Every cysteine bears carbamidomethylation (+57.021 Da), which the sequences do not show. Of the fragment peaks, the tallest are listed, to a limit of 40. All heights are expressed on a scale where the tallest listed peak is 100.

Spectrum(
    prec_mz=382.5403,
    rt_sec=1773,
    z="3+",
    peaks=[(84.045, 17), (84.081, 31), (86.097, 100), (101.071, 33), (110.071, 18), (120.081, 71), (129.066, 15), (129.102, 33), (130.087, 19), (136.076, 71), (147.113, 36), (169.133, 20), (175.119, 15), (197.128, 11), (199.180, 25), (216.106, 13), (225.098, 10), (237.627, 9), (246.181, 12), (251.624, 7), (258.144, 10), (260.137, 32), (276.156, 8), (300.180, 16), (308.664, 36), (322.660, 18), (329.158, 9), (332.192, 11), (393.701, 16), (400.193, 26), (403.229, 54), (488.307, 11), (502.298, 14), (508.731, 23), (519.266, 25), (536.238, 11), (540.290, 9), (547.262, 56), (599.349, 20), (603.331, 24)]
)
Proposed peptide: GRDAFPVAGQK (confidence 99%)
Theoretical neutral mass: 1144.5989 Da
Mass error: +0.1 ppm
Matched intensity: 50%
Cleavages seen: 7 of 10
Taxon: Mus musculus
Precursor neutral mass: 1144.599 Da
Fragment annotation:
120.081 F immonium
547.262 b5
403.229 y4
147.113 y1
129.102 y1-18
101.071 Q immonium
84.081 K-17 immonium
400.193 b4
519.266 a5
599.349 y6
130.087 y1-17
322.660 b6^2
84.045 Q-17 immonium
300.180 y6^2
502.298 y5
332.192 y3
258.144 y2-17
329.158 b3

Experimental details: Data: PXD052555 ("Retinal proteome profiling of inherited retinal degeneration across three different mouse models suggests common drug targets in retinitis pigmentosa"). organism=Mus musculus. The sample: material: retina; genotype: wild type; health: healthy; time: postnatal day 38; setting: dark rearing to postnatal day 28, then cyclic light rearing for 9 days; sex: male. The protein sample was treated with trypsin for digestion. Fragment spectra were generated by HCD and measured on Q Exactive.